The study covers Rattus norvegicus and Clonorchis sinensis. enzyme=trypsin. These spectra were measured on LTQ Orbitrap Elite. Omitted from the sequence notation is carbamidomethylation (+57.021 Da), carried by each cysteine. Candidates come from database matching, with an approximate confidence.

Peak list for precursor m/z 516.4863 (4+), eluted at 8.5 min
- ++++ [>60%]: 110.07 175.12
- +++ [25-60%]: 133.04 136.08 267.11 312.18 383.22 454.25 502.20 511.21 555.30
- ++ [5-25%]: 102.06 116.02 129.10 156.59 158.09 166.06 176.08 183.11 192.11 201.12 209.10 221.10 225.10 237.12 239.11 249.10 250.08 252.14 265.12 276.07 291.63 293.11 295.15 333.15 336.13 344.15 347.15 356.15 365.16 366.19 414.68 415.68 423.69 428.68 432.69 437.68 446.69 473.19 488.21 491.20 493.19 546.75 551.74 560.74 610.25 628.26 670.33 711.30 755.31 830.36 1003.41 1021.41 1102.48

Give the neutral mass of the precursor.
2061.916 Da, where the mass equals 4 times (m/z − 1.00728).

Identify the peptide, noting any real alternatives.
EHSHHTYEVLCDTAAHR
Estimated probability: 99%

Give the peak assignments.
102.06 is a1 | 110.07 is Imm-H | 133.04 is Imm-C(cam) | 136.08 is Imm-Y | 156.59 is y2^2 | 158.09 is y1-NH3 | 175.12 is y1 | 192.11 is y3^2 | 209.10 is internal AH | 225.10 is internal HS | 237.12 is internal TY-CO | 239.11 is a2 | 249.10 is b2-H2O | 265.12 is internal TY | 267.11 is b2 | 276.07 is internal CD | 293.11 is internal YE | 295.15 is y2-NH3 | 312.18 is y2 | 336.13 is b3-H2O | 356.15 is b6-H2O^2 | 365.16 is b6^2 | 366.19 is y3-NH3 | 383.22 is y3 | 415.68 is y7^2 | 437.68 is b7-H2O^2 | 446.69 is b7^2 | 454.25 is y4 | 473.19 is b4-H2O | 491.20 is b4 | 502.20 is b8-H2O^2 | 511.21 is b8^2 | 551.74 is b9-H2O^2 | 555.30 is y5 | 560.74 is b9^2 | 610.25 is b5-H2O | 628.26 is b5 | 670.33 is y6 | 711.30 is b6-H2O | 830.36 is y7 | 1003.41 is b8-H2O | 1021.41 is b8 | 1102.48 is b9-H2O

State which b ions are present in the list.
b2, b4, b5, b6, b7, b8 and b9.

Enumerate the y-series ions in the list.
y1, y2, y3, y4, y5, y6 and y7.